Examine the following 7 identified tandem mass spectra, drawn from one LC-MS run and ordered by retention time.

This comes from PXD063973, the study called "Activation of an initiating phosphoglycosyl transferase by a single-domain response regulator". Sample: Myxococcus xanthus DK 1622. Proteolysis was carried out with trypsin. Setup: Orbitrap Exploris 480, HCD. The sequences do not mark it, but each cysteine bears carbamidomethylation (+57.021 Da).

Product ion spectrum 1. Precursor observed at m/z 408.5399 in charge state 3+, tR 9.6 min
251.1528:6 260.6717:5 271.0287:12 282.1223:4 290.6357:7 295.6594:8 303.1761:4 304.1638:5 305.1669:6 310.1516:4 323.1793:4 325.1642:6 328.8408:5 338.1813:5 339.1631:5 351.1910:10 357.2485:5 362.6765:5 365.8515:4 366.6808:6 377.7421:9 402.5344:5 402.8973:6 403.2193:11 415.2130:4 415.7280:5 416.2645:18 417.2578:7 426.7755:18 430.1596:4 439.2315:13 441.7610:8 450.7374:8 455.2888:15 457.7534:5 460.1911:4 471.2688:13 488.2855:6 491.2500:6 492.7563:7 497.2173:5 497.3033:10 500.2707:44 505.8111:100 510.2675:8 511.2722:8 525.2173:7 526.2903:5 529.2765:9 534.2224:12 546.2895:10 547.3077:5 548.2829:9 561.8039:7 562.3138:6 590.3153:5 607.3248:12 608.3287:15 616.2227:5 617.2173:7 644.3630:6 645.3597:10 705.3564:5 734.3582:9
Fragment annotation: y3+ 416.2645; b5++ 290.6357; y5+ 644.3630; p-H2O+++ 402.5344; y7++ 457.7534; y4+ 547.3077; b6++ 339.1631; y8++ 526.2903; a3+ 282.1223; y2+ 303.1761
Leading candidate: GDHRNPMLQR (highly likely, 90%)
Chemical formula: C49H82N20O15S
Explained intensity: 11%
Observed mass: 1222.598 Da

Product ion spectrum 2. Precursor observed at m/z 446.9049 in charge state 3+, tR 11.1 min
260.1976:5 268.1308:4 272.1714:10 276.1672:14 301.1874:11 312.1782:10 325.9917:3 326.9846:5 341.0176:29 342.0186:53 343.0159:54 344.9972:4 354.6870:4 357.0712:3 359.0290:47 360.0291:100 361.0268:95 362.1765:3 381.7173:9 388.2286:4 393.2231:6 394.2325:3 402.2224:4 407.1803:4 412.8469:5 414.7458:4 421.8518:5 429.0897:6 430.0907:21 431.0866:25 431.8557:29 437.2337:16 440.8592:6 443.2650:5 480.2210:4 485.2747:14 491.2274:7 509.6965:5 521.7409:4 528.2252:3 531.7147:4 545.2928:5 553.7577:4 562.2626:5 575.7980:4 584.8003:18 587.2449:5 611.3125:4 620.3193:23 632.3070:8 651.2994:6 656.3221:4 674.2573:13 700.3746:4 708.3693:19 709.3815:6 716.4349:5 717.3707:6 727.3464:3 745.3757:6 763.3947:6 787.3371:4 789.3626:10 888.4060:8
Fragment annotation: y12++ 620.3193; y11++ 584.8003; y2+ 260.1976; y7+ 716.4349; y11-H2O++ 575.7980; y12-H2O++ 611.3125
Leading candidate: VAGEEHTQAGVLK (highly likely, 90%)
Chemical formula: C57H95N17O20
Explained intensity: 7%
Observed mass: 1337.693 Da

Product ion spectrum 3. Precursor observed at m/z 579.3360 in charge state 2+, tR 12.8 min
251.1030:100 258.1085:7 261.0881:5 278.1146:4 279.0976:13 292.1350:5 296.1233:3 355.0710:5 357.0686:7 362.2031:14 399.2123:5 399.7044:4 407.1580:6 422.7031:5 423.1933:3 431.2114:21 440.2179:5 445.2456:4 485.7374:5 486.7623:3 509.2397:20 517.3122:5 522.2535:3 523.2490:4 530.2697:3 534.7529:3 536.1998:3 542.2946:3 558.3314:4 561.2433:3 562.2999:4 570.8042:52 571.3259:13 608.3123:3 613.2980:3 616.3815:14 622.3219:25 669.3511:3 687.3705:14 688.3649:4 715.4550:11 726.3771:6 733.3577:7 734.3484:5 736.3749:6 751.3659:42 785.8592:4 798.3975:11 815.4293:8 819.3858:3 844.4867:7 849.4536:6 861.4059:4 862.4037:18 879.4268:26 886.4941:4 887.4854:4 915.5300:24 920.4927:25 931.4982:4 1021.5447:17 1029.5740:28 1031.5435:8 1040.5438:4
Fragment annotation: y9+ 1029.5740; y8+ 915.5300; y5+ 616.3815; y6+ 715.4550; y7+ 844.4867; y4+ 517.3122; b5+ 542.2946
Leading candidate: KNAEVVTQIR (highly likely, 90%)
Chemical formula: C49H88N16O16
Explained intensity: 13%
Observed mass: 1156.657 Da
Looks chimeric with: DYQELM[Oxidation]NTK, 2+, precursor 579.26. Ions: b2+ 279.0976; y3+ 362.2031; b3+ 407.1580; y4+ 509.2397; b4+ 536.1998; y5+ 622.3219; y6+ 751.3659; y7+ 879.4268

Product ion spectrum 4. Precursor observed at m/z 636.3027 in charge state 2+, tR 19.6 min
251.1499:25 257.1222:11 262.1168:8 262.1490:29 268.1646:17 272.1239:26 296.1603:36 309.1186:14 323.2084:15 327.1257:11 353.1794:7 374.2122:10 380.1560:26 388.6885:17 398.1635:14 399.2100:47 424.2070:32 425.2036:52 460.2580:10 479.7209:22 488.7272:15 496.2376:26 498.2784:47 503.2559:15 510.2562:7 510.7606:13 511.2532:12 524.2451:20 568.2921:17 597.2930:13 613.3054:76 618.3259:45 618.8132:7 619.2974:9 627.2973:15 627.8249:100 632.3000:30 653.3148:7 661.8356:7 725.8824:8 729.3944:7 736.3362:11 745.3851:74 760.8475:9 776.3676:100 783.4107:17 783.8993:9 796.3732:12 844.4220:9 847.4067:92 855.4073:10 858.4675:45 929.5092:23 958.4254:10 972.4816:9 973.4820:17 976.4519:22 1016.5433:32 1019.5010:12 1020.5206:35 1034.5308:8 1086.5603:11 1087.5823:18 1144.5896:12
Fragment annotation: y6+ 776.3676; y7+ 847.4067; y5+ 613.3054; b4+ 425.2036; y4+ 498.2784; y3+ 399.2100; b3+ 296.1603; y7++ 424.2070; y2+ 262.1490; int AEA 272.1239; b5+ 496.2376; y8-H2O++ 479.7209; y8+ 976.4519; y9++ 524.2451; y6++ 388.6885; a3+ 268.1646; y8++ 488.7272; p-H2O++ 627.2973
Leading candidate: [Gln->pyro-Glu]-QLAEAYDVHSR (almost certain, 99%)
Chemical formula: C55H82N16O19
Explained intensity: 45%
Observed mass: 1270.591 Da
Looks chimeric with: QGASAILEEAQR, 2+, precursor 636.83. Ions: b3+ 257.1222; y3+ 374.2122; y4+ 503.2559; y5+ 632.3000; y6+ 745.3851; y7+ 858.4675; y8+ 929.5092; y9+ 1016.5433; y11+ 1144.5896

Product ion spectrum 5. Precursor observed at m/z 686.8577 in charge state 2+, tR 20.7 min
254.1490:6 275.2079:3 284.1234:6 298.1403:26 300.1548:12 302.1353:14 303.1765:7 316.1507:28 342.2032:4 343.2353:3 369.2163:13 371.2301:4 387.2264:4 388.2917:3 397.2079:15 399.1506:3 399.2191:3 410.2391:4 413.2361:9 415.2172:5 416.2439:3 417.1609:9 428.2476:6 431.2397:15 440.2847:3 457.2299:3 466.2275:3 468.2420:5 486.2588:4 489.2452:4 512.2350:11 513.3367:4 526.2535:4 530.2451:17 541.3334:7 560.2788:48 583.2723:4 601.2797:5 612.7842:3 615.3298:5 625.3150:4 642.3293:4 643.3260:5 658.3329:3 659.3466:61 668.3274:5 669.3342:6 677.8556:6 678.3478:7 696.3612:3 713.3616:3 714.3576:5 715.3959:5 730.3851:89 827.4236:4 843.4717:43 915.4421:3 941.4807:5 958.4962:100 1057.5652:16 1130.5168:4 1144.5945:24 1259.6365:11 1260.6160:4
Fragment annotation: y8+ 958.4962; y6+ 730.3851; y5+ 659.3466; y4+ 560.2788; y7+ 843.4717; b3+ 316.1507; b3-H2O+ 298.1403; y10+ 1144.5945; b5+ 530.2451; y9+ 1057.5652; b4-H2O+ 397.2079; y3+ 431.2397; int DSV 302.1353; int DLA 300.1548; b5-H2O+ 512.2350; y7-H2O++ 413.2361; int DSVD 417.1609; p-NH3++ 678.3478; y2+ 303.1765; p-H2O++ 677.8556; int DSV-H2O 284.1234; b6+ 643.3260; b4+ 415.2172; a4+ 387.2264; b6-H2O+ 625.3150; b7-H2O+ 696.3612; y6-NH3+ 713.3616
Leading candidate: LDSVDLAVEQQR (almost certain, 99%)
Chemical formula: C57H97N17O22
Explained intensity: 78%
Observed mass: 1371.701 Da

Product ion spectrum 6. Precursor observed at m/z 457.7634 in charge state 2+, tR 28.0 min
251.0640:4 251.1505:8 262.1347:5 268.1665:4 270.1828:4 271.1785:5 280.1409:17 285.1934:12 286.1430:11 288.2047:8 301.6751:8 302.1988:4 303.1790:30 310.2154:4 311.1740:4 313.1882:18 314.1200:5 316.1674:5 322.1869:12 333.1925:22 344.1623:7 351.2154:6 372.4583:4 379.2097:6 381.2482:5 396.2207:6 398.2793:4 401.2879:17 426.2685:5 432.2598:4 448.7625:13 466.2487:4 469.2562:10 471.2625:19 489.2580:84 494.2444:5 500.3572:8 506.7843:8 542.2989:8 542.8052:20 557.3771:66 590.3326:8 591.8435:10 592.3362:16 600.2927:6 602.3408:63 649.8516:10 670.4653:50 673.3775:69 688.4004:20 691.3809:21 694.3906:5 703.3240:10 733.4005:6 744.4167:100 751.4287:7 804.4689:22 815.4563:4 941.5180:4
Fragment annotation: y7+ 744.4167; y4+ 489.2580; y6+ 673.3775; y5+ 602.3408; y3+ 303.1790; b4+ 313.1882; p-H2O++ 448.7625; a4+ 285.1934; y5++ 301.6751; b5+ 426.2685; a5+ 398.2793
Leading candidate: GLAALWGAR (almost certain, 99%)
Chemical formula: C42H67N13O10
Explained intensity: 44%
Observed mass: 913.512 Da
Looks chimeric with: ADVAAHITGTVWK, 3+, precursor 456.91. Ions: b3+ 286.1430; y2+ 333.1925; y3+ 432.2598; y5+ 590.3326; y6+ 691.3809; y7+ 804.4689; y8+ 941.5180

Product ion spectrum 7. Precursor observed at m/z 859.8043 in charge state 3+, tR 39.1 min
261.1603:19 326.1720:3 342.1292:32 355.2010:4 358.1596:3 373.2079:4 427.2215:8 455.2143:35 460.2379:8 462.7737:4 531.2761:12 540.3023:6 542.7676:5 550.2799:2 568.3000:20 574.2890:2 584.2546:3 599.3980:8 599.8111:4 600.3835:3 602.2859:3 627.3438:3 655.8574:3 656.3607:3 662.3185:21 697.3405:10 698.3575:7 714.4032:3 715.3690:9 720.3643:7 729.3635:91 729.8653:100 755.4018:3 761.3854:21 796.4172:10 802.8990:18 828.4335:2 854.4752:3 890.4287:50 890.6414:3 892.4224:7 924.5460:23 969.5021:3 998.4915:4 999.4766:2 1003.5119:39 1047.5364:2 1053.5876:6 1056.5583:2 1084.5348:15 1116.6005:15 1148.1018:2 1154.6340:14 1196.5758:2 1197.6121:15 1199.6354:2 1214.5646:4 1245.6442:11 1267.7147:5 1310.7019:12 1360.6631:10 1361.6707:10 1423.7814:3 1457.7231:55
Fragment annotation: y8+ 924.5460; b11+ 1197.6121; b10+ 1084.5348; y10+ 1154.6340; b12+ 1310.7019; y9+ 1053.5876; y11+ 1267.7147; b10++ 542.7676; y8++ 462.7737; b12++ isotope 656.3607; y6+ 714.4032; b7+ 755.4018; b12++ 655.8574; b13+ 1423.7814; b8+ 854.4752; b9+ 969.5021; b5+ 627.3438
Leading candidate: REVLEAGVDDLLITEPLDPLELK (highly likely, 90%)
Chemical formula: C115H193N27O39
Explained intensity: 15%
Observed mass: 2576.391 Da
Looks chimeric with: IFPDELIEVMASEPK, 2+, precursor 859.44. Ions: b2+ 261.1603; y3+ 373.2079; y4+ 460.2379; y5+ 531.2761; b5+ 602.2859; y6+ 662.3185; b6+ 715.3690; y7+ 761.3854; y8+ 890.4287; y9+ 1003.5119; b9+ 1056.5583; y10+ 1116.6005; y11+ 1245.6442; y12+ 1360.6631; y13+ 1457.7231